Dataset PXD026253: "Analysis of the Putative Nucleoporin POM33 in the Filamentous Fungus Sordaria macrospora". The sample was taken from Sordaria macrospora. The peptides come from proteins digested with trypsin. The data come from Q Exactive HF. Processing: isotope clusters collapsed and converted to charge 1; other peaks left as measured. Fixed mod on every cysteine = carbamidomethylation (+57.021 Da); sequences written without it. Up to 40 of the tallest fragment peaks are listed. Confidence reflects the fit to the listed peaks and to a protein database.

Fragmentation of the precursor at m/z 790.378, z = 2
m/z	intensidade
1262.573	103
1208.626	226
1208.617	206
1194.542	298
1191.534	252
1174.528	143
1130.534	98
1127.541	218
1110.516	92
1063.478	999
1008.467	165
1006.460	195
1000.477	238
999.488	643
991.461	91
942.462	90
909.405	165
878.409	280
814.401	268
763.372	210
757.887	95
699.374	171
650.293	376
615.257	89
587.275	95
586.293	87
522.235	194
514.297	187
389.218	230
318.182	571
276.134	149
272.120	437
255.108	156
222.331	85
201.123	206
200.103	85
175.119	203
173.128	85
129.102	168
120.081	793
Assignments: 1063.478 = y9, 120.081 = imm(F), 999.488 = y9-CH4SO, 318.182 = b3, 650.293 = y5, 878.409 = y7, 814.401 = y7-CH4SO, 1191.534 = y10, 389.218 = b4, 1127.541 = y10-CH4SO, 763.372 = y6, 175.119 = y1, 1006.460 = y8, 522.235 = y4, 699.374 = y6-CH4SO, 276.134 = internal GFA, 1174.528 = y10-NH3, 1262.573 = y11, 587.275 = y10-H2O++, 942.462 = y8-CH4SO, 586.293 = y5-CH4SO, 200.103 = internal AQ
Putative peptide: LGFAQGQDIQEM(ox)AR
Match probability: 99%
Chemical formula: C66H106N20O23S; Calculated mass: 1578.7460 Da; Matched intensity: 67%; Cleavages seen: 9 of 13; Protein: RING-type E3 ubiquitin transferase (SMACR_07521, A0A8S8ZZC9); Measured neutral mass: 1578.741 Da; Stretches of unproven order: L1-F3, E11-A13